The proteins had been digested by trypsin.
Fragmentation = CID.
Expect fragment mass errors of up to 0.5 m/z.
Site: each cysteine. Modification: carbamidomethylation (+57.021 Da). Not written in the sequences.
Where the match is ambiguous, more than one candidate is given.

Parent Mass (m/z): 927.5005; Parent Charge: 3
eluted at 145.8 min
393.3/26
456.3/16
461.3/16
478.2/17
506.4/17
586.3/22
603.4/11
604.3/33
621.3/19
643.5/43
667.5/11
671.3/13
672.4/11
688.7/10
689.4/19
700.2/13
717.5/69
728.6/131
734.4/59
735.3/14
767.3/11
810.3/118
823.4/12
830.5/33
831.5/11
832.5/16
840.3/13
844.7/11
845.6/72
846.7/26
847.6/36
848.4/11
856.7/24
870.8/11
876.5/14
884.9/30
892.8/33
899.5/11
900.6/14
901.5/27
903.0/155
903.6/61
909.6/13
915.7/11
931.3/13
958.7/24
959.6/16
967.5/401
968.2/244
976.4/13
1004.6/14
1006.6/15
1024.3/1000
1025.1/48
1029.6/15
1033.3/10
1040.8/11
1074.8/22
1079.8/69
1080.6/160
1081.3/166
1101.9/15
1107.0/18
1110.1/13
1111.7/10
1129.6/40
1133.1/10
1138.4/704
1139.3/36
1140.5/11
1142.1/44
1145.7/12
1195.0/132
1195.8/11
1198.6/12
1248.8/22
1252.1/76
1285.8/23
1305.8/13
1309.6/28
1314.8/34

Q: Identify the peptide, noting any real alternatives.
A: YDNLDIIEDAYGINLR(+10.01)PLLTLAEK(+8.01) (0.99)

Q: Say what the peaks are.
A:
1024.3 y18(2+)
1138.4 y20(2+)
967.5 y17(2+)
1080.6 y19(2+)
903.0 y16(2+)
1195.0 y21(2+)
728.6 y13(2+)
810.3 y14(2+)
1252.1 y22(2+)
845.6 y15(2+)
717.5 b6-NH3
734.4 b6
643.5 y11(2+)
847.6 b7
892.8 y8
604.3 b5-NH3
830.5 b7-NH3
1309.6 y23(2+)
393.3 b3
1285.8 y11
735.3 b6+i
848.4 b7+i
831.5 b7-NH3+i

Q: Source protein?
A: Fructose-1,6-bisphosphatase class 3 (fbp, A6QK04), residues 259 to 282.

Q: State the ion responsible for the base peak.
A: Ion y18(2+) is the peak at m/z 1024.3: the last 18 residues (IEDAYGINLRPLLTLAEK), charge 2+.

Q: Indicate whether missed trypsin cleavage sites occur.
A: Missed sites: 0.